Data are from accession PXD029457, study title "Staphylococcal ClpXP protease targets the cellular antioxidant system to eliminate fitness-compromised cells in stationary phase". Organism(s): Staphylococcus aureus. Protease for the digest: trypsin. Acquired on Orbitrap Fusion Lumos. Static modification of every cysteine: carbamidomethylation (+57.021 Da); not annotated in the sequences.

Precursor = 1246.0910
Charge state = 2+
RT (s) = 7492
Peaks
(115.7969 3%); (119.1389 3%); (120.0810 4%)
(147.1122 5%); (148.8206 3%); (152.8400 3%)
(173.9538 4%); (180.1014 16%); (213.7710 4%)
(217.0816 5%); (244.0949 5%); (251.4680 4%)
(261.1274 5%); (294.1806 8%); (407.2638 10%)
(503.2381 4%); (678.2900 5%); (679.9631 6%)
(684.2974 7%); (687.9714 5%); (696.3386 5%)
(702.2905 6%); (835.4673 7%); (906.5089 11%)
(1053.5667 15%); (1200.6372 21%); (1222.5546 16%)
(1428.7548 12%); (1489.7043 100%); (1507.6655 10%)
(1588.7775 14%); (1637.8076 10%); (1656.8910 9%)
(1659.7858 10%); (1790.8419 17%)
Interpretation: IM[+15.9949]SDNEEDIDIFFASNQVLFK (prob. 99%)
Modified residues: oxidation on M2; Cleavages seen: 9 of 20; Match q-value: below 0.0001; Residues the ladder does not order: I1-M2, S3-I9, D10-I11, S15-V18
Identified fragments: 120.0810 -> F immonium; 147.1122 -> y_1; 261.1274 -> b_2; 294.1806 -> y_2; 407.2638 -> y_3; 835.4673 -> y_7; 906.5089 -> y_8; 1053.5667 -> y_9; 1200.6372 -> y_10; 1428.7548 -> y_12